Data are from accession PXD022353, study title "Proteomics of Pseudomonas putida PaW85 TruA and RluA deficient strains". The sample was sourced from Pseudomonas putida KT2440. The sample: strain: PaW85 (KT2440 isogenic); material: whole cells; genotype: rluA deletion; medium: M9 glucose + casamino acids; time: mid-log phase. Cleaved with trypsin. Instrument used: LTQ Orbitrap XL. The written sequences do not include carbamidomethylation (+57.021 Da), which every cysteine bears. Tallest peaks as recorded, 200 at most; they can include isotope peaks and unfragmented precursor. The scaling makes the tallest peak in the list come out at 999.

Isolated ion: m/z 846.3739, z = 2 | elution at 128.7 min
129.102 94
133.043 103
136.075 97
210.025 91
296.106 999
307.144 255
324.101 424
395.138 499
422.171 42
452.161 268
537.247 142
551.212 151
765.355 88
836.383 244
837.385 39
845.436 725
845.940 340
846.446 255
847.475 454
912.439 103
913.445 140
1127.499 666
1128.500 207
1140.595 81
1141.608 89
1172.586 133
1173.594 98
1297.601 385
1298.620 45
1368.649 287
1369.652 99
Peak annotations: 307.144: y2, 422.171: y3, 551.212: y4, 836.383: y7, 1127.499: y9, 1297.601: y11, 1368.649: y12, 324.101: b2, 395.138: b3, 452.161: b4, 129.102: y1-H2O, 133.043: a1, 296.106: a2, 136.075: Y immonium, 837.385: y7 M+1, 1128.500: y9 M+1, 1369.652: y12 M+1
Sequences that fit:
1) CYAGIYQATIEDCK 99%
Precursor mass error: +0.1 ppm | Cleavages seen: 8 of 13 | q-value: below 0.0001 | Protein match: Isocitrate dehydrogenase [NADP] (idh, Q88FS1) | Position in protein: 382-395 | Taxon: Pseudomonas putida | Neutral mass: 1690.733 Da